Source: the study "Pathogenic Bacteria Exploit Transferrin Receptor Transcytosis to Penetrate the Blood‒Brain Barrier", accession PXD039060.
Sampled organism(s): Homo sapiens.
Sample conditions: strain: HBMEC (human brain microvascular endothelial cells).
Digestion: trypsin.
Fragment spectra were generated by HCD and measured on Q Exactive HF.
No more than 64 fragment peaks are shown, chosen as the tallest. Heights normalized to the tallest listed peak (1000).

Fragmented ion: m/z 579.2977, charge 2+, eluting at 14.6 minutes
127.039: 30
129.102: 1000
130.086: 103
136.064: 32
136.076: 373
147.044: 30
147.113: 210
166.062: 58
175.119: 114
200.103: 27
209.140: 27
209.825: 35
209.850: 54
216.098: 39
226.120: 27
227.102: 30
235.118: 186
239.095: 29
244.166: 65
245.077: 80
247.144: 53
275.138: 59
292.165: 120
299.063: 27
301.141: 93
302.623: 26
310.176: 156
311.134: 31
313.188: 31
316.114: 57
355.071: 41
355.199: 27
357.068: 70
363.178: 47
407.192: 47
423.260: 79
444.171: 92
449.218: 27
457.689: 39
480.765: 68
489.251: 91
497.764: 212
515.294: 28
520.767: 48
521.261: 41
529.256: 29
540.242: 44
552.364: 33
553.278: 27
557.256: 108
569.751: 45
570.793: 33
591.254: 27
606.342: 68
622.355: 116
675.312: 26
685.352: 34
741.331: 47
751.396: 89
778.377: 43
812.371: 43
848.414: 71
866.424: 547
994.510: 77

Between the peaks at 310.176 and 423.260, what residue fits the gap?
The gap equals 113.084 and corresponds to leucine or isoleucine (L/I), which has a residue mass of 113.084.

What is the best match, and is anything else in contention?
- YKDEAQLYK (firm)

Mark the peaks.
147.113 [y1] | 310.176 [y2] | 423.260 [y3] | 622.355 [y5] | 751.396 [y6] | 866.424 [y7] | 994.510 [y8] | 497.764 [y8++] | 292.165 [b2] | 407.192 [b3] | 848.414 [b7] | 129.102 [y1-H2O] | 130.086 [y1-NH3] | 489.251 [y8-NH3++] | 275.138 [b2-NH3] | 200.103 [int. AQ] | 245.077 [int. DE] | 313.188 [int. AQL] | 316.114 [int. DEA] | 444.171 [int. DEAQ] | 136.076 [immonium Y]

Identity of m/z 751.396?
m/z 751.396 is identified as y6, representing the last 6 residues (EAQLYK), charge 1+.

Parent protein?
Exocyst complex component 3 (EXOC3, O60645), residues 465 to 473.

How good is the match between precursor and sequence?
The m/z should be 579.2955 in theory, so the error is +3.8 ppm.

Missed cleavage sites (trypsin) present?
1, located after K2.